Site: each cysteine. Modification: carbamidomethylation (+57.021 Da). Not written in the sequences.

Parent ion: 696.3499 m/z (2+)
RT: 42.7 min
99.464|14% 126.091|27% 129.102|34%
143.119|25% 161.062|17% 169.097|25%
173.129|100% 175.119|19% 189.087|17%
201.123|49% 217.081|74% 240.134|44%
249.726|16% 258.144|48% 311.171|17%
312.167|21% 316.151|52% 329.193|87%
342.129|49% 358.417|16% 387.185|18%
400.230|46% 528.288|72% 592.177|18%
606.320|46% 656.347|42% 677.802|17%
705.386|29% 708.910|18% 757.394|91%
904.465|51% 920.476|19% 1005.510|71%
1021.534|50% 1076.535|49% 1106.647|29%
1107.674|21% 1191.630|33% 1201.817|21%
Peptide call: TDVATFTQGAAPGR
Confidence in the match: 99%
Competing matches: n/a
Molecular formula: C59H94N18O21
Precursor mass error: +0.8 ppm
Matched intensity: 49%
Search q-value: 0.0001
Precursor neutral mass: 1390.685 Da
Order not shown by the fragments: T1-D2, G9-A10, P12-G13
Peak labels: internal AP at 169.097, y1 at 175.119, a2 at 189.087, b2 at 217.081, internal AAP at 240.134, y3-NH3 at 312.167, b3 at 316.151, y3 at 329.193, b4 at 387.185, y4 at 400.230, y6 at 528.288, y7 at 656.347, y8 at 757.394, y9 at 904.465, y10 at 1005.510

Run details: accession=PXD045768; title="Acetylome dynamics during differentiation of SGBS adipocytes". Source organism: Homo sapiens. Conditions of this sample: strain: SGBS; material: differentiating adipocytes (cells); treatment: adipogenic differentiation; extract: acetyl-lysine immunoaffinity enriched peptides. The protein sample was treated with trypsin for digestion. For these measurements the instrument was Q Exactive HF.